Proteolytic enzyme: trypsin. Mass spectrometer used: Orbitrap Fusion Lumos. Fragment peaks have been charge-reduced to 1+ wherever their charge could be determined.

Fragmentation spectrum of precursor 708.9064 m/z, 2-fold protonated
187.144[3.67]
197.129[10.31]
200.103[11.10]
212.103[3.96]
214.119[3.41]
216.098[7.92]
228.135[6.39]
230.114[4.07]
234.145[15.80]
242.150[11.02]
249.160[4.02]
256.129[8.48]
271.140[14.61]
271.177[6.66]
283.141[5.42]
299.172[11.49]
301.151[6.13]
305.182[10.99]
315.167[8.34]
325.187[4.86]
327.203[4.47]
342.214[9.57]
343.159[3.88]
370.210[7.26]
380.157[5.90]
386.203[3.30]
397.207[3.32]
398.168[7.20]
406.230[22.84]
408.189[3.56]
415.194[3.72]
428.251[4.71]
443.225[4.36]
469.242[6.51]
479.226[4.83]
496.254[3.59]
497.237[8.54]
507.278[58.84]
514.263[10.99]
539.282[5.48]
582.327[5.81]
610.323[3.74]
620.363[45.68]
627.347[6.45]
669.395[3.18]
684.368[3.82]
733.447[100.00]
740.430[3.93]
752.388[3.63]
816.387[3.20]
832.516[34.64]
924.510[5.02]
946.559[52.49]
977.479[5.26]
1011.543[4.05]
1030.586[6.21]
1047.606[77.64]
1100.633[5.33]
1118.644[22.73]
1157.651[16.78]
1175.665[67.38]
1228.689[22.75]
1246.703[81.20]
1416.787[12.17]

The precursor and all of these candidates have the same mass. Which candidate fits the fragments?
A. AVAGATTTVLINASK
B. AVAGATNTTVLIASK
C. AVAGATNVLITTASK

Answer: C (AVAGATNVLITTASK). Matched ions (b and y): 10 for A, 11 for B and 16 for C.

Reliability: 99%
Peaks accounted for:
733.447 → y(7)
1246.703 → y(13)
1047.606 → y(10)
1175.665 → y(12)
507.278 → y(5)
946.559 → y(9)
620.363 → y(6)
832.516 → y(8)
406.230 → y(4)
1228.689 → y(13)-H2O
1118.644 → y(11)
1157.651 → y(12)-H2O
234.145 → y(2)
299.172 → b(4)
200.103 → internal-AGA
242.150 → b(3)
305.182 → y(3)
342.214 → a(5)
315.167 → internal-TNV
216.098 → internal-TN
370.210 → b(5)
271.177 → a(4)
228.135 → internal-VAG
1030.586 → y(10)-NH3
301.151 → internal-AGAT
1100.633 → y(11)-H2O
428.251 → internal-TNVL
327.203 → internal-NVL
230.114 → internal-GAT
212.103 → internal-GAT-H2O
684.368 → b(8)
214.119 → internal-NV
386.203 → internal-ATNV